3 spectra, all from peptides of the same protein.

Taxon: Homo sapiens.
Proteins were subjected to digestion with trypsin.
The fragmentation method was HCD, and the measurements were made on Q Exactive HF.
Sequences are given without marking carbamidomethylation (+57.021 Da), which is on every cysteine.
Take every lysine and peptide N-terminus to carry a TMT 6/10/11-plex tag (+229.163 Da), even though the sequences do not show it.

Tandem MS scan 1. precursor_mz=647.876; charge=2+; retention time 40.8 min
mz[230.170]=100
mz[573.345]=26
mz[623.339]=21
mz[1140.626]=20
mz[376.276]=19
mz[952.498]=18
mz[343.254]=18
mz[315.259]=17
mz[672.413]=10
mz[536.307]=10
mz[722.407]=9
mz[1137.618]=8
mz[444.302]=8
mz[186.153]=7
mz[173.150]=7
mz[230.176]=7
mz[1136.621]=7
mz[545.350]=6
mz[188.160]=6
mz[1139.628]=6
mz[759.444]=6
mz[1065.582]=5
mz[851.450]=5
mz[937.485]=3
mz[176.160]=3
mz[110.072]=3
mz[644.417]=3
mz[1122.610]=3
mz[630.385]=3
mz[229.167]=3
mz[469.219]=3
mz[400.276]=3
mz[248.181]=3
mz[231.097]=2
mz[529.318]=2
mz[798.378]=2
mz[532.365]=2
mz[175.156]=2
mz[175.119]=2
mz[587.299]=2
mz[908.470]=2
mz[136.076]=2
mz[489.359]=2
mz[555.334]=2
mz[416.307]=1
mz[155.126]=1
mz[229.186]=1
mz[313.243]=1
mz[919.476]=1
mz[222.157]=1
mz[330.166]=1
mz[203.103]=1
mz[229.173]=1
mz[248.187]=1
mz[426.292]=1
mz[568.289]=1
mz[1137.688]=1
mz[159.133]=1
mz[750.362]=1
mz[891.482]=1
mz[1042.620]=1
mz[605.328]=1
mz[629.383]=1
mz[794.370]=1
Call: ITEVSCK
Est. probability: 0.99
Competing matches: none close
Ion assignments: 376.276 (y1), 536.307 (y2), 623.339 (y3), 722.407 (y4), 851.450 (y5), 952.498 (y6), 343.254 (b1), 444.302 (b2), 573.345 (b3), 672.413 (b4), 759.444 (b5), 919.476 (b6), 605.328 (y3-H2O), 426.292 (b2-H2O), 555.334 (b3-H2O), 315.259 (a1), 416.307 (a2), 545.350 (a3), 644.417 (a4), 891.482 (a6), 203.103 (int TE-CO), 231.097 (int TE), 330.166 (int TEV), 230.170 (tag ion)

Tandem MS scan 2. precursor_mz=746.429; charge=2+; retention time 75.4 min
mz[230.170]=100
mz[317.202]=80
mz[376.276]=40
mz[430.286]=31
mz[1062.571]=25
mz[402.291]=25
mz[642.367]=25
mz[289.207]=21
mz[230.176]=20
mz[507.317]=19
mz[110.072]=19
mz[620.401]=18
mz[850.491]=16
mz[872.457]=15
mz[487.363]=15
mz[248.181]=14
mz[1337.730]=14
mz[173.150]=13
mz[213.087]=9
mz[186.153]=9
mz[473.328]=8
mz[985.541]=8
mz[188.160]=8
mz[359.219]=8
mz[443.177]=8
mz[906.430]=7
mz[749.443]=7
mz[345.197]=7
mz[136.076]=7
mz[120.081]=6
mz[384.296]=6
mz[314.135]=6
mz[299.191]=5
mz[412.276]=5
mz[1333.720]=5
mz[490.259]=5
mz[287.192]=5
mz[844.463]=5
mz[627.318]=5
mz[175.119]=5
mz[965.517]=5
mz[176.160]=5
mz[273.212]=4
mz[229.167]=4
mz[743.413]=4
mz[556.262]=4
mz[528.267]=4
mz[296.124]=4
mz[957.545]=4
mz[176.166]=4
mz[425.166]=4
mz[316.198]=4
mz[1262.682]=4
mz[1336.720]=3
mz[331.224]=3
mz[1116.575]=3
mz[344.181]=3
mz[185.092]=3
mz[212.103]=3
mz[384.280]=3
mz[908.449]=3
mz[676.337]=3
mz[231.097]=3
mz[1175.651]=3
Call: SLPDTELMK
Est. probability: 0.99
Competing matches: none close
Ion assignments: 376.276 (y1), 507.317 (y2), 620.401 (y3), 749.443 (y4), 850.491 (y5), 965.517 (y6), 1062.571 (y7), 1175.651 (y8), 317.202 (b1), 430.286 (b2), 642.367 (b4), 743.413 (b5), 872.457 (b6), 985.541 (b7), 1116.575 (b8), 412.276 (b2-H2O), 289.207 (a1), 402.291 (a2), 844.463 (a6), 957.545 (a7), 185.092 (int PD-CO), 213.087 (int PD), 231.097 (int TE), 296.124 (int PDT-H2O), 314.135 (int PDT), 344.181 (int TEL), 443.177 (int PDTE), 556.262 (int PDTEL), 230.170 (tag ion)

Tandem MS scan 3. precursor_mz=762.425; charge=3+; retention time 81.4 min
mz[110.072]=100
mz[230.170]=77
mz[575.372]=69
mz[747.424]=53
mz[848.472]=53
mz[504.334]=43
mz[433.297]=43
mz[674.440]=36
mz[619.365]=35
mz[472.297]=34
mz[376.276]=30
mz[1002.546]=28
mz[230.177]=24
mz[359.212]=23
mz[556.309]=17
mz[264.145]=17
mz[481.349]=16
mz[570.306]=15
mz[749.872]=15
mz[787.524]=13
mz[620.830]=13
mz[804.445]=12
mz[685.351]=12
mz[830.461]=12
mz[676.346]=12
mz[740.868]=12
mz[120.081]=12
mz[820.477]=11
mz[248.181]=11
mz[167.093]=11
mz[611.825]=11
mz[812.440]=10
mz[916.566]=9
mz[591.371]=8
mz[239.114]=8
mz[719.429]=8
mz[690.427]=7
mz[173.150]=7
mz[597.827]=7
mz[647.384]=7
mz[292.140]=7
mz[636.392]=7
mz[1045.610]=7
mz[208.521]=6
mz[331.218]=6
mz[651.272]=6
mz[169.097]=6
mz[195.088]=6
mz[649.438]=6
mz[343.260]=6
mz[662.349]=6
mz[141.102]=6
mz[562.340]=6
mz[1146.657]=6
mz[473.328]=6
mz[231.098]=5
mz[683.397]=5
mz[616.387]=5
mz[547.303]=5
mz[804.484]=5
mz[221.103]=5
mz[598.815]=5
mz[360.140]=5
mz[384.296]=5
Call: ELFQTPGHTEELVAAGK
Est. probability: 0.99
Competing matches: none close
Ion assignments: 376.276 (y1), 433.297 (y2), 504.334 (y3), 575.372 (y4), 674.440 (y5), 787.524 (y6), 916.566 (y7), 1045.610 (y8), 1146.657 (y9), 359.212 (b1), 472.297 (b2), 619.365 (b3), 747.424 (b4), 848.472 (b5), 1002.546 (b7), 570.306 (b8(2+)), 620.830 (b9(2+)), 685.351 (b10(2+)), 749.872 (b11(2+)), 830.461 (b5-H2O), 611.825 (b9-H2O(2+)), 676.346 (b10-H2O(2+)), 740.868 (b11-H2O(2+)), 331.218 (a1), 591.371 (a3), 719.429 (a4), 820.477 (a5), 167.093 (int GH-CO), 195.088 (int GH), 221.103 (int HT-H2O), 231.098 (int TE), 239.114 (int HT), 292.140 (int PGH), 360.140 (int TEE), 651.272 (int PGHTEE), 110.072 (imm H), 120.081 (imm F), 230.170 (tag ion)

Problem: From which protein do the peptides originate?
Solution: Proliferation marker protein Ki-67 (MKI67, P46013).